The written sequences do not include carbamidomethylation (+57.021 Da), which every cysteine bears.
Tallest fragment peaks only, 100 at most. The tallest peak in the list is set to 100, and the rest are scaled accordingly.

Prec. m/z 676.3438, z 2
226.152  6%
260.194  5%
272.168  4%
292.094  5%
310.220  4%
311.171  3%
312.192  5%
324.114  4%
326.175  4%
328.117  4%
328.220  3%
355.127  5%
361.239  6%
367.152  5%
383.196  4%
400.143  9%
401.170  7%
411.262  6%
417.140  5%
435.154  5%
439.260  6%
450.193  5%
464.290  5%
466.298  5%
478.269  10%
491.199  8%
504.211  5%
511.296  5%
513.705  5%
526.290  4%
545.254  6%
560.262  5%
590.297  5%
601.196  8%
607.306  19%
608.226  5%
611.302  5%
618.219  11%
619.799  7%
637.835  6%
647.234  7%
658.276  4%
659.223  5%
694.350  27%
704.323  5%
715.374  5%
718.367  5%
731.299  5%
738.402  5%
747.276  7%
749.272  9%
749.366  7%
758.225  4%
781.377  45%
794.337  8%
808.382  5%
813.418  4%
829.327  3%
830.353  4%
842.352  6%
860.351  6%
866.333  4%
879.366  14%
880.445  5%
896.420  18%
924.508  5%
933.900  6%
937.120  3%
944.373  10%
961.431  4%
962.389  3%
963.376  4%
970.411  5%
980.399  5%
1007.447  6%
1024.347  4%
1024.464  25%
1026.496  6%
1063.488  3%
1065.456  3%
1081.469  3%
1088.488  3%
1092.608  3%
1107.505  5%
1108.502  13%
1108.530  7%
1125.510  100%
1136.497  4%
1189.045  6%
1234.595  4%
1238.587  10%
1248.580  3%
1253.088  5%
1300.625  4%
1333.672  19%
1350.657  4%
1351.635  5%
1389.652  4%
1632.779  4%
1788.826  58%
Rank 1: LLTENSSMDTLK - almost certain
Molecular formula: C56H98N14O22S | Error: +2.2 ppm | Intensity explained: 36% | Backbone bonds with an ion: 8 of 11 | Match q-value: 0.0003 | Measured neutral mass: 1350.673 Da | Stretches of unproven order: E4-N5, M8-D9, L11-K12
Peaks accounted for: 1125.510 = y10 | 781.377 = y7 | 694.350 = y6 | 1024.464 = y9 | 607.306 = y5 | 1108.502 = y10-NH3 | 1238.587 = y11 | 619.799 = y11++ | 439.260 = b4-H2O | 1007.447 = y9-NH3 | 361.239 = y3 | 590.297 = y5-NH3 | 260.194 = y2 | 435.154 = internal-SMDT | 504.211 = y9-NH3++ | 1107.505 = y10-H2O | 328.220 = b3

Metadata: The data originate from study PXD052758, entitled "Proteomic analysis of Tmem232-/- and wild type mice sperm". Biological source: Mus musculus. Proteins were digested with trypsin. Note that the instrument was timsTOF Pro. Where isotope peaks gave a fragment's charge, it was converted to its singly charged m/z.